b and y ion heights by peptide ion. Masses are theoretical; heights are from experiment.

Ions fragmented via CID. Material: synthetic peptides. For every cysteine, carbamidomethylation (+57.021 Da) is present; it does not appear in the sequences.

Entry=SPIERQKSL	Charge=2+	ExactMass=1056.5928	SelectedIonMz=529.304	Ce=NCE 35
| mass | rel. int. | Annotation |
| ----- | ----- | ----- |
| 185.092 | 7 | b2 |
| 219.134 | 14 | y2 |
| 298.176 | 9 | b3 |
| 347.229 | 6 | y3 |
| 356.193 | 2 | b6^2 |
| 380.719 | 3 | y6^2 |
| 420.240 | 100 | b7^2 |
| 427.219 | 11 | b4 |
| 437.261 | 27 | y7^2 |
| 463.756 | 92 | b8^2 |
| 475.287 | 3 | y4 |
| 485.788 | 45 | y8^2 |
| 583.320 | 10 | b5 |
| 631.389 | 22 | y5 |
| 711.378 | 18 | b6 |
| 760.431 | 32 | y6 |
| 839.473 | 40 | b7 |
| 873.515 | 19 | y7 |

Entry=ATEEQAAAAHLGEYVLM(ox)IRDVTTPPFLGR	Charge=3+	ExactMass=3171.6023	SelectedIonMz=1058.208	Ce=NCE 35
| mass | rel. int. | Annotation |
| ----- | ----- | ----- |
| 559.236 | 3 | b5 |
| 630.273 | 9 | b6 |
| 686.398 | 15 | y6 |
| 701.310 | 6 | b7 |
| 772.347 | 9 | b8 |
| 787.446 | 6 | y7 |
| 816.451 | 6 | y14^2 |
| 843.384 | 12 | b9 |
| 865.985 | 9 | y15^2 |
| 888.494 | 18 | y8 |
| 947.516 | 21 | y16^2 |
| 957.967 | 18 | b18^2 |
| 980.443 | 29 | b10 |
| 987.562 | 24 | y9 |
| 1012.038 | 6 | y17^2 |
| 1036.017 | 9 | b19^2 |
| 1040.548 | 74 | y18^2 |
| 1093.527 | 29 | b11 |
| 1097.090 | 47 | y19^2 |
| 1102.589 | 9 | y10 |
| 1150.549 | 6 | b12 |
| 1165.620 | 100 | y20^2 |
| 1193.589 | 6 | b22^2 |
| 1201.138 | 85 | y21^2 |
| 1236.657 | 79 | y22^2 |
| 1244.113 | 9 | b23^2 |
| 1272.176 | 79 | y23^2 |
| 1279.591 | 9 | b13 |
| 1292.639 | 9 | b24^2 |
| 1307.694 | 44 | y24^2 |
| 1341.166 | 6 | b25^2 |
| 1371.774 | 15 | y12 |
| 1414.700 | 6 | b26^2 |
| 1442.655 | 3 | b14 |
| 1500.766 | 6 | y27^2 |
| 1541.723 | 6 | b15 |

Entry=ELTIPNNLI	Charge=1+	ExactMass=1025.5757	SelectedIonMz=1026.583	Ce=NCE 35
| mass | rel. int. | Annotation |
| ----- | ----- | ----- |
| 570.325 | 100 | y5 |
| 683.409 | 6 | y6 |
| 782.404 | 5 | b7 |
| 784.456 | 2 | y7 |
| 895.488 | 12 | b8 |

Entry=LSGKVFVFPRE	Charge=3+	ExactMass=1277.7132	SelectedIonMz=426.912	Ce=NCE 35
| mass | rel. int. | Annotation |
| ----- | ----- | ----- |
| 201.123 | 17 | b2 |
| 274.645 | 20 | y4^2 |
| 304.162 | 2 | y2 |
| 316.692 | 4 | b6^2 |
| 324.179 | 3 | y5^2 |
| 366.226 | 20 | b7^2 |
| 386.240 | 2 | b4 |
| 397.713 | 2 | y6^2 |
| 401.214 | 73 | y3 |
| 439.760 | 17 | b8^2 |
| 485.308 | 2 | b5 |
| 488.287 | 1 | b9^2 |
| 511.295 | 3 | y8^2 |
| 539.806 | 74 | y9^2 |
| 548.283 | 41 | y4 |
| 566.337 | 2 | b10^2 |
| 583.322 | 100 | y10^2 |
| 632.377 | 12 | b6 |
| 647.351 | 7 | y5 |
| 731.445 | 25 | b7 |
| 794.420 | 3 | y6 |
| 878.513 | 2 | b8 |
| 893.488 | 2 | y7 |

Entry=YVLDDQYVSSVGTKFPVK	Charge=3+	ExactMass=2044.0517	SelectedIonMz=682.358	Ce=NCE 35
| mass | rel. int. | Annotation |
| ----- | ----- | ----- |
| 263.139 | 11 | b2 |
| 656.369 | 2 | y12^2 |
| 777.912 | 5 | y14^2 |
| 778.386 | 6 | b14^2 |
| 835.425 | 14 | y15^2 |
| 891.967 | 100 | y16^2 |
| 941.501 | 6 | y17^2 |

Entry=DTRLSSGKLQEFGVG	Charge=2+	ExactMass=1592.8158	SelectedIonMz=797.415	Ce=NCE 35
| mass | rel. int. | Annotation |
| ----- | ----- | ----- |
| 373.183 | 4 | b3 |
| 379.198 | 2 | y4 |
| 423.227 | 1 | b8^2 |
| 479.769 | 1 | b9^2 |
| 486.267 | 5 | b4 |
| 508.240 | 1 | y5 |
| 543.799 | 3 | b10^2 |
| 573.299 | 7 | b5 |
| 608.320 | 5 | b11^2 |
| 636.299 | 3 | y6 |
| 660.331 | 9 | b6 |
| 681.854 | 6 | b12^2 |
| 689.378 | 3 | y13^2 |
| 710.365 | 6 | b13^2 |
| 717.353 | 6 | b7 |
| 739.902 | 100 | y14^2 |
| 749.383 | 2 | y7 |
| 759.899 | 24 | b14^2 |
| 845.448 | 13 | b8 |
| 877.478 | 2 | y8 |
| 934.499 | 2 | y9 |
| 958.532 | 10 | b9 |
| 1021.531 | 3 | y10 |
| 1086.590 | 11 | b10 |
| 1108.563 | 2 | y11 |
| 1215.633 | 7 | b11 |
| 1221.647 | 2 | y12 |

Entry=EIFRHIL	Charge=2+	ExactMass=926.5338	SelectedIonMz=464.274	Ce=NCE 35
| mass | rel. int. | Annotation |
| ----- | ----- | ----- |
| 243.134 | 7 | b2 |
| 245.186 | 17 | y2 |
| 269.677 | 2 | y4^2 |
| 342.185 | 21 | b5^2 |
| 343.211 | 13 | y5^2 |
| 382.245 | 9 | y3 |
| 390.202 | 50 | b3 |
| 398.727 | 100 | b6^2 |
| 399.753 | 42 | y6^2 |
| 538.346 | 10 | y4 |
| 546.303 | 8 | b4 |
| 683.362 | 73 | b5 |
| 685.414 | 41 | y5 |
| 796.446 | 5 | b6 |

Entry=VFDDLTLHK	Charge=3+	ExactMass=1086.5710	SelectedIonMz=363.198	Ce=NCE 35
| mass | rel. int. | Annotation |
| ----- | ----- | ----- |
| 247.144 | 7 | b2 |
| 249.655 | 2 | y4^2 |
| 306.197 | 16 | y5^2 |
| 397.256 | 3 | y3 |
| 421.224 | 55 | y7^2 |
| 477.198 | 7 | b4 |
| 494.759 | 100 | y8^2 |
| 498.303 | 4 | y4 |
| 590.282 | 1 | b5 |

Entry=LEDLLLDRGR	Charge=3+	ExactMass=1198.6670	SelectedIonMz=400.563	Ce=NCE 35
| mass | rel. int. | Annotation |
| ----- | ----- | ----- |
| 243.134 | 14 | b2 |
| 308.680 | 2 | y5^2 |
| 358.161 | 2 | b3 |
| 365.222 | 3 | y6^2 |
| 388.242 | 2 | y3 |
| 421.764 | 9 | y7^2 |
| 479.277 | 100 | y8^2 |
| 543.799 | 34 | y9^2 |